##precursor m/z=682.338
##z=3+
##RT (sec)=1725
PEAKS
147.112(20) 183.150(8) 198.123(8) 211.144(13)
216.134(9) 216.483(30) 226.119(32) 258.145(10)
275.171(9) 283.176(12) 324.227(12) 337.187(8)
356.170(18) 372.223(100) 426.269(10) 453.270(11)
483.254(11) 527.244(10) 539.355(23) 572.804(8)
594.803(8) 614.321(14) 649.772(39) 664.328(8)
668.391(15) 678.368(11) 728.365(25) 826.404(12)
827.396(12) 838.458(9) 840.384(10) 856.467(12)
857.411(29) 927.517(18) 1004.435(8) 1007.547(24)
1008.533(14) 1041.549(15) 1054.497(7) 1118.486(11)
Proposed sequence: KSPLIESTANM(ox)ENNQPQK
Estimated confidence: 99%
Modifications: oxidation on M11 | Explained intensity: 71% | Bonds covered: 13 of 17 | Source protein: Protein phosphatase 1 regulatory subunit 12A (Ppp1r12a, Q9DBR7) | Position in protein: 298-315 | Protein's organism: Mus musculus | Neutral mass: 2043.992 Da | Order not shown by the fragments: K1-S2, P3-L4, S7-T8, N14-Q15
Peak assignments:
147.112: y1
275.171: y2
372.223: y3
614.321: y5
728.365: y6
857.411: y7
1004.435: y8
1118.486: y9
216.134: b2
426.269: b4
539.355: b5
668.391: b6
856.467: b8
927.517: b9
1041.549: b10
594.803: b11^2+
258.145: y2-NH3
483.254: y4-NH3
356.170: y6-NH3^2+
840.384: y7-NH3
198.123: b2-H2O
838.458: b8-H2O
183.150: int PL-CO
211.144: int PL
226.119: int QP
324.227: int PLI
453.270: int PLIE

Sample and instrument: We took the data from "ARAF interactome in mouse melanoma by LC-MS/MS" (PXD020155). The biological source of the sample is Mus musculus. The sample: strain: NRAS-mutated mouse melanoma cells; material: cultured melanoma cells; medium: HAM F-12 with 10% fetal bovine serum; extract: anti-ARAF immunoprecipitation, on-bead tryptic digest. Proteins were digested with trypsin. Which instrument and fragmentation? Q Exactive HF-X and HCD.